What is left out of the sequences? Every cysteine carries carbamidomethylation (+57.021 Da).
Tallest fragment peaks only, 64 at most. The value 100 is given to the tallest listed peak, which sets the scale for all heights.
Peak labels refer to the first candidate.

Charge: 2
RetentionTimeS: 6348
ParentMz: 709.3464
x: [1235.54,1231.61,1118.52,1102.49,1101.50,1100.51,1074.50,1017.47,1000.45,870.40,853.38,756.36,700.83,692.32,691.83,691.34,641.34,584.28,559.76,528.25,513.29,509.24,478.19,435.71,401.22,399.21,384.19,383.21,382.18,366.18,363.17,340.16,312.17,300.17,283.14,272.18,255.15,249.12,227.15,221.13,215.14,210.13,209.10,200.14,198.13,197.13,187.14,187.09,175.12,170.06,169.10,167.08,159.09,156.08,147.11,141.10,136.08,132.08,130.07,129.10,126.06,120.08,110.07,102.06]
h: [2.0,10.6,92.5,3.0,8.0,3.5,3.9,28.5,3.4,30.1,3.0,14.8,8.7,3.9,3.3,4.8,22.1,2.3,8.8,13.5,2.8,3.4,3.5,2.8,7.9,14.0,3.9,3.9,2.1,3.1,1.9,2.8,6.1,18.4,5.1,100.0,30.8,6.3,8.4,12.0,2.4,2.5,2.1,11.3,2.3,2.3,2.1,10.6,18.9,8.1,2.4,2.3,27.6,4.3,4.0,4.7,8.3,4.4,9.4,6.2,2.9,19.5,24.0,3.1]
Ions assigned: immonium E = 102.06, immonium H = 110.07, immonium F = 120.08, immonium W = 159.09, y1 = 175.12, int. IT-CO = 187.14, int. IT-H2O = 197.13, int. IT = 215.14, int. TF-CO = 221.13, int. TF = 249.12, a2 = 272.18, b2 = 300.17, y2 = 312.17, int. TFN = 363.17, y3-NH3 = 382.18, b3-H2O = 383.21, y3 = 399.21, b3 = 401.22, y7 2+ = 435.71, int. TFND = 478.19, y8 2+ = 509.24, y4 = 528.25, y9 2+ = 559.76, y5 = 641.34, precursor-NH3 2+ = 700.83, y6 = 756.36, y7-NH3 = 853.38, y7 = 870.40, y8-NH3 = 1000.45, y8 = 1017.47, y9-H2O = 1100.51, y9-NH3 = 1101.50, y9 = 1118.52, y10 = 1231.61
Plausible peptides: {"WITFNDIESHR": "fair, 75%", "WITFNDLESHR": "speculative, 20%"}
These differ only by I and L, which have the same mass.
Measured neutral mass: 1416.678 Da

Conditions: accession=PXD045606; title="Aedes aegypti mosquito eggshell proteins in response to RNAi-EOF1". Source species: Aedes aegypti aegypti. Experimental condition: material: eggshell from mature ovarian follicles; extract: 6 M guanidine hydrochloride extraction, gel band; time: 4 days after blood meal. The proteins underwent trypsin digestion. Recorded on Q Exactive Plus.